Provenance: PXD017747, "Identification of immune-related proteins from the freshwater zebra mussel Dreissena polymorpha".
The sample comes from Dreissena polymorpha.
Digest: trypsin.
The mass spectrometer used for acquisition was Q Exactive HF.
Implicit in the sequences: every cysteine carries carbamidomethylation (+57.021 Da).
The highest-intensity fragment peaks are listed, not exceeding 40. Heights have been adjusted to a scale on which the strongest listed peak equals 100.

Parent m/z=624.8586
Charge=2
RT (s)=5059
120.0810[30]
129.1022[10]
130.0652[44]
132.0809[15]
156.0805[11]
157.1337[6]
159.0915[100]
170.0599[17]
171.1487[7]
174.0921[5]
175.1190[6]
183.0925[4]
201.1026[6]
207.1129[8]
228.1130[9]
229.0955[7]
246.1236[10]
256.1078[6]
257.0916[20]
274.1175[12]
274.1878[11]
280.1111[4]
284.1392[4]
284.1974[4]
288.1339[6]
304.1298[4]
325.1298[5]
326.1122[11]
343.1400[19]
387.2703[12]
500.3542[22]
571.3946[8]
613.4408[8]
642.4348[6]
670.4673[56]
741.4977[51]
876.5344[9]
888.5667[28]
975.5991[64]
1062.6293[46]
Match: WSSFAGLLIRV
Est. probability: 0.99
Mods: none
Formula: C60H93N15O14
Theoretical neutral mass: 1247.7026 Da
Error: +0.0 ppm
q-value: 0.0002
Measured neutral mass: 1247.703 Da
Stretches of unproven order: R10-V11
Peaks accounted for:
y2 274.1878
y3 387.2703
y4 500.3542
y5 613.4408
y6 670.4673
y7 741.4977
y8 888.5667
y9 975.5991
y10 1062.6293
b2 274.1175
b2-18 256.1078
b3-18 343.1400
a2 246.1236
int GLL 284.1974
immonium F 120.0810
immonium W 159.0915